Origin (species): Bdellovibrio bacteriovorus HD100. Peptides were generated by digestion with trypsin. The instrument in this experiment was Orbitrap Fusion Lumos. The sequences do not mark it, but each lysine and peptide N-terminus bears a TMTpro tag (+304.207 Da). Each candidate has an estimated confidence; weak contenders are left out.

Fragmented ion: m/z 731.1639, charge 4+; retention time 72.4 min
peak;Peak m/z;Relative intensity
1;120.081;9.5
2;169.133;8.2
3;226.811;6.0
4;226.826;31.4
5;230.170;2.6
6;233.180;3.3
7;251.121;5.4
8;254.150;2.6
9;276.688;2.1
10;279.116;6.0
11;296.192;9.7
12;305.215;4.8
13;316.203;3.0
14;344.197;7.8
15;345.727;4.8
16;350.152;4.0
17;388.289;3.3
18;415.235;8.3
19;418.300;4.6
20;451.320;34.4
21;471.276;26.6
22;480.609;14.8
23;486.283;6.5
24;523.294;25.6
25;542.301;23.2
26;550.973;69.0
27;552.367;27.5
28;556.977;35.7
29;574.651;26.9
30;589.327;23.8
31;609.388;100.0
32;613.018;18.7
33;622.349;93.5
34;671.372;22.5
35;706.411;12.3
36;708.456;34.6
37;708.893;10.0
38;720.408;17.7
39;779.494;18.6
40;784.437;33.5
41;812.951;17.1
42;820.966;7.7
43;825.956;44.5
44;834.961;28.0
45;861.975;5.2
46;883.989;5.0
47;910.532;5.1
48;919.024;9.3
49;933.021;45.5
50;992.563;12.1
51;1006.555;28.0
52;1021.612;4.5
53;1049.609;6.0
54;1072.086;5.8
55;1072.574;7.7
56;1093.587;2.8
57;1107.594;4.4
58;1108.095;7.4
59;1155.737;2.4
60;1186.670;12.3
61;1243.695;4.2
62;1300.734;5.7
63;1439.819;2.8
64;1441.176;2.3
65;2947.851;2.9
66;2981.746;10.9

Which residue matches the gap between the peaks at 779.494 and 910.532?
Gap 131.038: methionine (M), residue mass 131.040.

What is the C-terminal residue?
Lysine [K].

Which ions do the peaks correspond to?
451.320 -> y1; 552.367 -> y2; 276.688 -> y2(2+); 609.388 -> y3; 708.456 -> y4; 779.494 -> y5; 910.532 -> y6; 1049.609 -> b7; 1186.670 -> b8; 1243.695 -> b9; 622.349 -> b9(2+); 415.235 -> b9(3+); 1439.819 -> b11; 720.408 -> b11(2+); 480.609 -> b11(3+); 784.437 -> b12(2+); 523.294 -> b12(3+); 834.961 -> b13(2+); 556.977 -> b13(3+); 589.327 -> b14(3+); 933.021 -> b15(2+); 1006.555 -> b16(2+); 671.372 -> b16(3+); 1072.086 -> b17(2+); 1107.594 -> b18(2+); 296.192 -> y3-18(2+); 345.727 -> y4-18(2+); 825.956 -> b13-18(2+); 1021.612 -> a7; 251.121 -> int. FM-28; 254.150 -> int. GPV; 279.116 -> int. FM; 344.197 -> int. PVF; 350.152 -> int. FMA; 120.081 -> immonium F; 305.215 -> whole tag; 1108.095 -> b18(2+) M+1

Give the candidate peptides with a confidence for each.
1) RATLMTAHGPVQTPVFMAVGTK, 99%

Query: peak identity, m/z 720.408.
The ion b11(2+) gives the peak at m/z 720.408; it corresponds to the first 11 residues (RATLMTAHGPV), charge 2+.